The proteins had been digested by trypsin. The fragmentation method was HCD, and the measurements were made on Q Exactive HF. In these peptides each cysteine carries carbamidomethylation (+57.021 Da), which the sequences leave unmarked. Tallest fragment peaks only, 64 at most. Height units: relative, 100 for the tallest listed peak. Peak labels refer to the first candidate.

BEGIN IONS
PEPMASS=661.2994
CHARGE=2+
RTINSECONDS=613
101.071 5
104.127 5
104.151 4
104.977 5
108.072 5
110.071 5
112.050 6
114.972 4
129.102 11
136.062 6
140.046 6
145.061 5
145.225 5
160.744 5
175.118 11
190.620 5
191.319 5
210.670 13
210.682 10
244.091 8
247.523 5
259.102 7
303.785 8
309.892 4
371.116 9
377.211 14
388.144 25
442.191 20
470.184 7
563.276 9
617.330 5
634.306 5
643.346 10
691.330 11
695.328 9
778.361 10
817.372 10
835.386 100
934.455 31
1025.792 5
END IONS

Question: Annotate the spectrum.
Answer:
175.12 → y1 +R
377.21 → y3 +TT
563.28 → y5 +AD
634.31 → y6 +A
691.33 → y7 +G
778.36 → y8 +S
835.39 → y9 +G
934.46 → y10 +V
145.06 → b2 +SG
259.10 → b3 +N
388.14 → b4 +E
817.37 → y9-H2O
371.12 → b4-NH3
470.18 → b5-NH3
244.09 → internal NE

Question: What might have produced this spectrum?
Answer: SGNEVGSGAADTTR, 0.99

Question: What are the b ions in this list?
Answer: b2, b3 and b4.

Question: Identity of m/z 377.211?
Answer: It is y3 at m/z 377.211: the last 3 residues (TTR), charge 1+.